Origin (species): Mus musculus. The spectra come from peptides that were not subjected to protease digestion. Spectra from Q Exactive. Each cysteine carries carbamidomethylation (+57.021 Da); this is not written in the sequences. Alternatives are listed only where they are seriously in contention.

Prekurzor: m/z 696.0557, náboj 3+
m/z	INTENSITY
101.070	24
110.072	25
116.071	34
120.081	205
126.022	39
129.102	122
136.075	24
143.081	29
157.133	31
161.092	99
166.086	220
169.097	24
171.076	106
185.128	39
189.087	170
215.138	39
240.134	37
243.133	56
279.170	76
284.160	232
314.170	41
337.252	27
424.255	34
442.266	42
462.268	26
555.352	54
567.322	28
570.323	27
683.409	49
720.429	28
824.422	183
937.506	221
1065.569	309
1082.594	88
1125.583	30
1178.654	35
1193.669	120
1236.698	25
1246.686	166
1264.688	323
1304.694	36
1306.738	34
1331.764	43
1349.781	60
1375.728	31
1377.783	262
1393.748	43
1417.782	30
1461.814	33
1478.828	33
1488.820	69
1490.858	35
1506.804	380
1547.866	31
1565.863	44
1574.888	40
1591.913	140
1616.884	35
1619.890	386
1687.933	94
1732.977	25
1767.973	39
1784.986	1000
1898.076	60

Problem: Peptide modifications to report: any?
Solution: No, none.

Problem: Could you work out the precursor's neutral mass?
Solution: Take the m/z, subtract 1.00728, multiply what remains by 3, and you get 2085.145 Da.

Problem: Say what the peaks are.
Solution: 166.086 y1 +F, 279.170 y2 +L, 720.429 y6, 1331.764 y11, 1616.884 y13 +ER, 1687.933 y14 +A, 1784.986 y15 +P, 1898.076 y16 +L, 189.087 b2 +TS, 1125.583 b10, 1565.863 b14, 1767.973 y15-NH3, 171.076 b2-H2O, 284.160 b3-H2O, 161.092 a2, 314.170 int AIE, 442.266 int KAIE, 567.322 int PAERI, 101.070 imm Q, 120.081 imm F

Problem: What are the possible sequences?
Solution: TSLPAERIQEIQKAIELF
Certainty: 99%

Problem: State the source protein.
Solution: Glycylpeptide N-tetradecanoyltransferase 1 (Nmt1, O70310), residues 82 to 99.

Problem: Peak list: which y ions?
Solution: y1, y2, y6, y11, y13, y14, y15 and y16.

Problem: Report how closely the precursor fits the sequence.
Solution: The m/z calculates to 696.0563, so the error is -0.8 ppm.